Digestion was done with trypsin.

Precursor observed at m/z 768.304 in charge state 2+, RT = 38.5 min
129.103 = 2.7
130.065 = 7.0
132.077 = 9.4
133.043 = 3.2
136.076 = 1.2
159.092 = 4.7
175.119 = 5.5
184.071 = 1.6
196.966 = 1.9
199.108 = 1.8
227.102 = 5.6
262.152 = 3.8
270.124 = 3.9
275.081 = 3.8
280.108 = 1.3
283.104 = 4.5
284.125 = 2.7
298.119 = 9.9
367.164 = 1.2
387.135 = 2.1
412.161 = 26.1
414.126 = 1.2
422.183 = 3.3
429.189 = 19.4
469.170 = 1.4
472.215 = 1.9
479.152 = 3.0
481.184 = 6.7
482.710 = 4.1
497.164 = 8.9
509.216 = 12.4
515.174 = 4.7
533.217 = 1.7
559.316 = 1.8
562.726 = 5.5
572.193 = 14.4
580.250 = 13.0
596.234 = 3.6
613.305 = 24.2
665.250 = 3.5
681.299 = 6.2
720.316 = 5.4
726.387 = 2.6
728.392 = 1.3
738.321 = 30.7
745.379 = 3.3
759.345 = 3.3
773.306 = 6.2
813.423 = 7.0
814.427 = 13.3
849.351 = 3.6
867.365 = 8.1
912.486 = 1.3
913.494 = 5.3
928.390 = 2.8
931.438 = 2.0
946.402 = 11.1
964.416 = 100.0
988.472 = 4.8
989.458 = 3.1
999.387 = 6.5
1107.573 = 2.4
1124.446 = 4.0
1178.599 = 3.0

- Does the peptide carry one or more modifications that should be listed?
  Yes, the peptide has cyclisation to pyroglutamate on the N-terminus, carbamidomethylation on C4 and carbamidomethylation on C11.

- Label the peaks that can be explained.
    175.119 y1 +R
  262.152 y2 +S
  422.183 y3 +C(cam)
  509.216 y4 +S
  580.250 y5 +A
  681.299 y6 +T
  738.321 y7 +G
  867.365 y8 +E
  964.416 y9 +P
  482.710 y9^2+
  1124.446 y10 +C(cam)
  562.726 y10^2+
  298.119 b2 +(pyro)-QW
  412.161 b3 +N
  572.193 b4 +C(cam)
  720.316 y7-H2O
  849.351 y8-H2O
  946.402 y9-H2O
  280.108 b2-H2O
  270.124 a2
  199.108 internal PE-CO
  227.102 internal PE
  275.081 internal NC(cam)
  284.125 internal PEG
  387.135 internal C(cam)PE
  133.043 immonium C(cam)
  159.092 immonium W

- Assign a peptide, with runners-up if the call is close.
  (pyro)-QWNC(cam)PEGTASC(cam)SR - confident

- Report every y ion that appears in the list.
  y1, y2, y3, y4, y5, y6, y7, y8, y9 and y10.